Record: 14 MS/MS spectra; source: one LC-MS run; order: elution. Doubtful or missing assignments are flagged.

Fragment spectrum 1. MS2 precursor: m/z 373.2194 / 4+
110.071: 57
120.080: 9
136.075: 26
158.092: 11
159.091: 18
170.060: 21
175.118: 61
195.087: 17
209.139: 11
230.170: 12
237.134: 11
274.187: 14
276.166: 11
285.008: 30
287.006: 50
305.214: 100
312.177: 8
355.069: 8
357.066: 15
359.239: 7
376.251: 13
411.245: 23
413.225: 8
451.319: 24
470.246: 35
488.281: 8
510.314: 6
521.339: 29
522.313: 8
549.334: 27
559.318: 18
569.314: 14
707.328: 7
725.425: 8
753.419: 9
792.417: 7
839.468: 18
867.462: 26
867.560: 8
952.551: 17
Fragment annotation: 175.118 [y1]; 274.187 [y2]; 411.245 [y3]; 510.314 [y4]; 753.419 [b3]; 867.462 [b4]; 158.092 [y1-NH3]; 725.425 [a3]; 839.468 [a4]; 110.071 [imm. H]; 136.075 [imm. Y]; 305.214 [whole tag]
Proposed sequence: [+304.2071]-YRENIVHVR
How sure: confident
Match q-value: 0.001

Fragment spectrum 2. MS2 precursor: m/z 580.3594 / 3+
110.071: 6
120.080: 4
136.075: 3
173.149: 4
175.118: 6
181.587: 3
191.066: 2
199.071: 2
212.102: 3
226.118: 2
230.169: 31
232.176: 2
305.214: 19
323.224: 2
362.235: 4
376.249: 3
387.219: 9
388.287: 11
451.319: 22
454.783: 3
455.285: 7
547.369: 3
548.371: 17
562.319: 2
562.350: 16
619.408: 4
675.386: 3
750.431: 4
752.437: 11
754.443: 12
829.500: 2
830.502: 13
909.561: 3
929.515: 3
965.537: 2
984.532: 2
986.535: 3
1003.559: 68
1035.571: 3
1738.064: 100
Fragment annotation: 451.319 [y1]; 548.371 [y2]; 619.408 [y3]; 830.502 [y5]; 362.235 [b1]; 909.561 [b3]; 455.285 [b3++]; 305.214 [whole tag]
Proposed sequence: [+304.2071]-GK[+304.2071]DPNAPK[+304.2071]
How sure: confident
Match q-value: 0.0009

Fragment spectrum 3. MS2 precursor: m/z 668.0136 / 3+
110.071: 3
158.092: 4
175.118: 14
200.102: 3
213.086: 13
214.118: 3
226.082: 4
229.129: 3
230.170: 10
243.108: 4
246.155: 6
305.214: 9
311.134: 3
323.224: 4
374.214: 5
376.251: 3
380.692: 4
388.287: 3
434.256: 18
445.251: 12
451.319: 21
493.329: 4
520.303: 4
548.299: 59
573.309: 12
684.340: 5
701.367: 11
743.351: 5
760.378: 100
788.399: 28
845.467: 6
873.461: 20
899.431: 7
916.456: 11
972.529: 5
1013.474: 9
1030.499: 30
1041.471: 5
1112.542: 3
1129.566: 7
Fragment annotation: 175.118 [y1]; 246.155 [y2]; 374.214 [y3]; 445.251 [y4]; 573.309 [y5]; 701.367 [y6]; 788.399 [y7]; 916.456 [y8]; 1030.499 [y9]; 1129.566 [y10]; 434.256 [b1]; 548.299 [b2]; 760.378 [b4]; 873.461 [b5]; 972.529 [b6]; 158.092 [y1-NH3]; 229.129 [y2-NH3]; 684.340 [y6-NH3]; 899.431 [y8-NH3]; 1013.474 [y9-NH3]; 1112.542 [y10-NH3]; 743.351 [b4-NH3]; 520.303 [a2]; 845.467 [a5]; 200.102 [internal-QA]; 213.086 [internal-PD]; 214.118 [internal-VN]; 243.108 [internal-NQ]; 305.214 [whole tag]
Proposed sequence: [+304.2071]-ENPDIVNQSQQAQAR
How sure: confident
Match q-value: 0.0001

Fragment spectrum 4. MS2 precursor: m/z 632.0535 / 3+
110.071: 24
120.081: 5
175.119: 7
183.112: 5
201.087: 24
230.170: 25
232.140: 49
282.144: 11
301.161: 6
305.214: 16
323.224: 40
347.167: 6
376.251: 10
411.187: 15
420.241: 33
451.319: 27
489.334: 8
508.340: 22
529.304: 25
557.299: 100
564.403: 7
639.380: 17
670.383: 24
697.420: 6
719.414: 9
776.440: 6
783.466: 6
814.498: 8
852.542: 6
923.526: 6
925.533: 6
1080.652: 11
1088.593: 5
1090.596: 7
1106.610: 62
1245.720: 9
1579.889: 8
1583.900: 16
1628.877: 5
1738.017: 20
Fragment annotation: 451.319 [y1]; 564.403 [y2]; 814.498 [y4]; 852.542 [b2]; 1080.652 [b4]; 305.214 [whole tag]
Proposed sequence: [+304.2071]-K[+304.2071]DLDSYLK[+304.2071]
How sure: probable
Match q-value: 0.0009

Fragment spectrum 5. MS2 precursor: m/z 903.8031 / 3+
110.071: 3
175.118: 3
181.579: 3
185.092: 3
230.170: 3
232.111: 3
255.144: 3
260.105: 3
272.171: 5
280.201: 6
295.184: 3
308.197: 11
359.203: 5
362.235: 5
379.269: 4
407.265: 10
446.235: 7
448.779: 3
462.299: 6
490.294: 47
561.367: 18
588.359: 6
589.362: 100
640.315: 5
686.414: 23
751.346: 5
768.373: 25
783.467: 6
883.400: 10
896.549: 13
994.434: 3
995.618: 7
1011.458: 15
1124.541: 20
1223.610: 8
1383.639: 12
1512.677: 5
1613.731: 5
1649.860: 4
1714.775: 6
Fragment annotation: 175.118 [y1]; 272.171 [y2]; 359.203 [y3]; 446.235 [y4]; 640.315 [y6]; 768.373 [y7]; 883.400 [y8]; 1011.458 [y9]; 1124.541 [y10]; 1223.610 [y11]; 1383.639 [y12]; 1512.677 [y13]; 1613.731 [y14]; 1714.775 [y15]; 362.235 [b1]; 490.294 [b2]; 589.362 [b3]; 686.414 [b4]; 783.467 [b5]; 896.549 [b6]; 995.618 [b7]; 255.144 [y2-NH3]; 751.346 [y7-NH3]; 994.434 [y9-NH3]; 462.299 [a2]; 561.367 [a3]; 185.092 [internal-SP]; 232.111 [internal-C[+57.0215]V-CO]; 260.105 [internal-C[+57.0215]V]; 308.197 [internal-PPL]; 407.265 [internal-VPPL]; 110.071 [imm. H]
Proposed sequence: [+304.2071]-GQVPPLVTTEC[+57.0215]VIQDQGHSSPR
How sure: confident
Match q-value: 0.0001

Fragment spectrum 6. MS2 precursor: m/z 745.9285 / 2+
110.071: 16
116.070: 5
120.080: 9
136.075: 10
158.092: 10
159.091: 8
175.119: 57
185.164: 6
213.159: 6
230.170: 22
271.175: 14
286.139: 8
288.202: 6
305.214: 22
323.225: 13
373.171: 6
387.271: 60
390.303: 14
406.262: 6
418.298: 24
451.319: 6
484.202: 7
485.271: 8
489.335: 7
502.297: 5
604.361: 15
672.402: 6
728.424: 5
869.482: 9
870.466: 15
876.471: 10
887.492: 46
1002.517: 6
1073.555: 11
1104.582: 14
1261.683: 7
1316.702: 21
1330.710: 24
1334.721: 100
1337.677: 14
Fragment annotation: 175.119 [y1]; 288.202 [y2]; 387.271 [y3]; 502.297 [y4]; 672.402 [y6]; 887.492 [y8]; 1002.517 [y9]; 1073.555 [y10]; 418.298 [b1]; 489.335 [b2]; 604.361 [b3]; 876.471 [b6]; 1104.582 [b8]; 158.092 [y1-NH3]; 271.175 [y2-NH3]; 485.271 [y4-NH3]; 869.482 [y8-H2O]; 870.466 [y8-NH3]; 390.303 [a1]; 185.164 [internal-VI-CO]; 213.159 [internal-VI]; 286.139 [internal-GLD]; 373.171 [internal-SGLD]; 305.214 [whole tag]
Proposed sequence: [+304.2071]-LADQSGLDVIR
How sure: confident
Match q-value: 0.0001

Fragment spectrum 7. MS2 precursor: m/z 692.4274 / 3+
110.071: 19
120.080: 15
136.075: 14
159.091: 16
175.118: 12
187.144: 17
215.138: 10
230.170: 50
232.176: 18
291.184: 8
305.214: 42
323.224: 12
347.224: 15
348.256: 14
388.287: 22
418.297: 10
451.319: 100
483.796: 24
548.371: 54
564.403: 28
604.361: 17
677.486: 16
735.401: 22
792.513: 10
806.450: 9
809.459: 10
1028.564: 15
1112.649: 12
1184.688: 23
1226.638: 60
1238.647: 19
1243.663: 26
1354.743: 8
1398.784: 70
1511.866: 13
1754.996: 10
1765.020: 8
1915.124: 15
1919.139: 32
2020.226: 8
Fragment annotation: 451.319 [y1]; 564.403 [y2]; 677.486 [y3]; 792.513 [y4]; 483.796 [b3++]; 1184.688 [b5]; 1398.784 [b7]; 1511.866 [b8]; 120.080 [imm. F]; 305.214 [whole tag]
Proposed sequence: [+304.2071]-NK[+304.2071]DFAVDIIK[+304.2071]
How sure: confident
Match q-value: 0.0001

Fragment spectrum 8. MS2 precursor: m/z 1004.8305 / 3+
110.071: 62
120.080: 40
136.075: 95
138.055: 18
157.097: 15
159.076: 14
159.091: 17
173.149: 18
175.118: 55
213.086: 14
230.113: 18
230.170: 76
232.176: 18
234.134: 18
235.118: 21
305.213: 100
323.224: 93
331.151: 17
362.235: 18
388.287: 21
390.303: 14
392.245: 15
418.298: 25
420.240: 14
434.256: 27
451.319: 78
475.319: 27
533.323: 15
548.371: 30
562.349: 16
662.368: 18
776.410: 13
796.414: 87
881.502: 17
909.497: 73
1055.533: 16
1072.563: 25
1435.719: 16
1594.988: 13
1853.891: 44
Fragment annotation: 451.319 [y1]; 434.256 [b1]; 796.414 [b4]; 909.497 [b5]; 1072.563 [b6]; 562.349 [y2-NH3]; 1055.533 [b6-NH3]; 881.502 [a5]; 120.080 [imm. F]; 136.075 [imm. Y]; 305.213 [whole tag]
Proposed sequence: [+304.2071]-ETFNLYYAESDVDYGTNFQK[+304.2071]
How sure: probable
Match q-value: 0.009

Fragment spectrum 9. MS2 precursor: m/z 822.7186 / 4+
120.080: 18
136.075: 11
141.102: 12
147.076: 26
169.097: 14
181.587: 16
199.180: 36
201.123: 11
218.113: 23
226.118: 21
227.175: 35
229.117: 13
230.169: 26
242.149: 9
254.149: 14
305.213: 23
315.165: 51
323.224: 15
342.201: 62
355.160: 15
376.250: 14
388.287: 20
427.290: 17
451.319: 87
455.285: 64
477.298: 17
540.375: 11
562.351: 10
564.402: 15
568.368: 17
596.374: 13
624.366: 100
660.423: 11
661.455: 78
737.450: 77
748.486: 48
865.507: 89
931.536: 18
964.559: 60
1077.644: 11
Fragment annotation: 147.076 [y1]; 218.113 [y2]; 315.165 [y3]; 376.250 [b1]; 477.298 [b2]; 624.366 [b3]; 737.450 [b4]; 865.507 [b5]; 596.374 [a3]; 254.149 [internal-PGV]; 355.160 [internal-PQE]; 120.080 [imm. F]; 305.213 [whole tag]
Proposed sequence: [+304.2071]-ATFLQISQIPQENSAIK[+304.2071]EPGVLPAQ
How sure: probable
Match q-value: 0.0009

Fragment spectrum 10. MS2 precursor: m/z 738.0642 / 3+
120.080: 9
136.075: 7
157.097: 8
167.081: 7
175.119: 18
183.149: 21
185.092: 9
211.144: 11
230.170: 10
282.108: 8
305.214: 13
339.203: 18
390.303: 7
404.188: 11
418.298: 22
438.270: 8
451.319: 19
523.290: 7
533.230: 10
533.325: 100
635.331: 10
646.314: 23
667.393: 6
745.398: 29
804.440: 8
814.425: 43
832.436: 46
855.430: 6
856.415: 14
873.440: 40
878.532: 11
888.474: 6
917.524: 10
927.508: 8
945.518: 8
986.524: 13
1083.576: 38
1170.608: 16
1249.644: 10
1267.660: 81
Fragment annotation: 175.119 [y1]; 404.188 [y3]; 533.230 [y4]; 646.314 [y5]; 873.440 [y7]; 986.524 [y8]; 1083.576 [y9]; 1170.608 [y10]; 1267.660 [y11]; 418.298 [b1]; 533.325 [b2]; 745.398 [b4]; 832.436 [b5]; 945.518 [b6]; 855.430 [y7-H2O]; 856.415 [y7-NH3]; 1249.644 [y11-H2O]; 814.425 [b5-H2O]; 927.508 [b6-H2O]; 390.303 [a1]; 804.440 [a5]; 917.524 [a6]; 157.097 [internal-PS-CO]; 167.081 [internal-PS-H2O]; 183.149 [internal-IP-CO]; 185.092 [internal-PS]; 211.144 [internal-IP]; 339.203 [internal-PIQ]; 438.270 [internal-PIQV]; 523.290 [internal-PSPIQ]; 305.214 [whole tag]
Proposed sequence: [+304.2071]-LDPDSIPSPIQVIENDR
How sure: confident
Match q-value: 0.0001

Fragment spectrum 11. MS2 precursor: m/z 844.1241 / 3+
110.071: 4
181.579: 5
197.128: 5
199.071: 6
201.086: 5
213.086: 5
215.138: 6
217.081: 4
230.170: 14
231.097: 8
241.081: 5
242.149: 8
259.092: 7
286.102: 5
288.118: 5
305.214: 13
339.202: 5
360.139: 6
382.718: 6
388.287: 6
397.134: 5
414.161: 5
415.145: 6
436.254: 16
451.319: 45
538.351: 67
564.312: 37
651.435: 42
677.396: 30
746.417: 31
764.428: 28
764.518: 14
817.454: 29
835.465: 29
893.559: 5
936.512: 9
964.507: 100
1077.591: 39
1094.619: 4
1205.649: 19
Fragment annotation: 451.319 [y1]; 538.351 [y2]; 651.435 [y3]; 764.518 [y4]; 893.559 [y5]; 436.254 [b1]; 564.312 [b2]; 677.396 [b3]; 764.428 [b4]; 835.465 [b5]; 964.507 [b6]; 1077.591 [b7]; 1205.649 [b8]; 746.417 [b4-H2O]; 817.454 [b5-H2O]; 936.512 [a6]; 199.071 [internal-DT-H2O]; 201.086 [internal-AE]; 213.086 [internal-TE-H2O]; 217.081 [internal-DT]; 231.097 [internal-TE]; 241.081 [internal-EE-H2O]; 242.149 [internal-QL]; 259.092 [internal-EE]; 288.118 [internal-SAE]; 360.139 [internal-TEE]; 305.214 [whole tag]
Proposed sequence: [+304.2071]-MQLSAELQSDTEEILSK[+304.2071]
How sure: confident
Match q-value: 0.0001

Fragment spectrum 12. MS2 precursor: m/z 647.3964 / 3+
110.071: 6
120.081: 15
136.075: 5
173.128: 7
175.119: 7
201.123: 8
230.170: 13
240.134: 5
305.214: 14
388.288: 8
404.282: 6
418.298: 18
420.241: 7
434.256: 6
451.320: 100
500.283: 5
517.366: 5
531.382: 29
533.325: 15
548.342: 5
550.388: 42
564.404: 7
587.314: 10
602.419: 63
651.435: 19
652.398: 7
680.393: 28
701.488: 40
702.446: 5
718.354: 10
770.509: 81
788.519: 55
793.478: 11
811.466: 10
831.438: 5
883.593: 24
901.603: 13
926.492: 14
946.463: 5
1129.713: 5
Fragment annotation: 451.320 [y1]; 550.388 [y2]; 651.435 [y3]; 811.466 [y4]; 926.492 [y5]; 418.298 [b1]; 531.382 [b2]; 602.419 [b3]; 701.488 [b4]; 788.519 [b5]; 901.603 [b6]; 1129.713 [b8]; 770.509 [b5-H2O]; 883.593 [b6-H2O]; 173.128 [internal-SL-CO]; 201.123 [internal-SL]; 305.214 [whole tag]
Proposed sequence: [+304.2071]-LLAVSLLDC[+57.0215]TVK[+304.2071]
How sure: confident
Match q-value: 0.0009

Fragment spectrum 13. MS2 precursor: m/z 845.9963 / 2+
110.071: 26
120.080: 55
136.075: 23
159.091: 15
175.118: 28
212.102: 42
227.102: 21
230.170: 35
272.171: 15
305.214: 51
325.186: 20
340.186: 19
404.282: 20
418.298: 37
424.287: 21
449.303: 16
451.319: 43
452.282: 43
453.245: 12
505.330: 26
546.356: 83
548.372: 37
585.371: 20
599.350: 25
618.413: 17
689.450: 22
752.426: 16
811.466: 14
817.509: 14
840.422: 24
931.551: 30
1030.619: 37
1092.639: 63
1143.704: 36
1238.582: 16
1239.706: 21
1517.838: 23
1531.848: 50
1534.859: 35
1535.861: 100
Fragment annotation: 175.118 [y1]; 272.171 [y2]; 585.371 [y5]; 811.466 [y7]; 1092.639 [y10]; 1239.706 [y11]; 452.282 [b1]; 599.350 [b2]; 424.287 [a1]; 340.186 [internal-PEL]; 120.080 [imm. F]; 305.214 [whole tag]
Proposed sequence: [+304.2071]-FFPLAPELLSPR
How sure: confident
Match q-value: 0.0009

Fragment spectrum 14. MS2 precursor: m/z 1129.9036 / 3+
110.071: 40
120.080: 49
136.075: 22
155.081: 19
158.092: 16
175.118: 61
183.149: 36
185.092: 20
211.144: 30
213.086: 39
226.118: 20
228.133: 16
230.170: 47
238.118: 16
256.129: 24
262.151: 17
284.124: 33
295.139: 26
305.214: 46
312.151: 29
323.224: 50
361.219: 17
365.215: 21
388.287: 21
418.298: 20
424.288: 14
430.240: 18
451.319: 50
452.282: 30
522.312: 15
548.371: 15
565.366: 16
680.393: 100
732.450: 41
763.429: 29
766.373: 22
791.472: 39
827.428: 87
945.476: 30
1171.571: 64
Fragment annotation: 175.118 [y1]; 361.219 [y3]; 452.282 [b1]; 565.366 [b2]; 680.393 [b3]; 827.428 [b4]; 158.092 [y1-NH3]; 945.476 [y8-CH4SO]; 1171.571 [y10-CH4SO]; 763.429 [b4-CH4SO]; 424.288 [a1]; 120.080 [imm. F]; 305.214 [whole tag]
Proposed sequence: [+304.2071]-FLDM[+15.9949]PQSPLFTLNLNTPESWM[+15.9949]VESVR
How sure: possible

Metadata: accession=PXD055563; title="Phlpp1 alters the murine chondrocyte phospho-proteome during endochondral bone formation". Organism: Mus musculus. Experimental condition: material: chondrocytes; extract: total protein (unenriched); fraction: 12. Protease for the digest: trypsin. The peptides were measured on Orbitrap Fusion Lumos.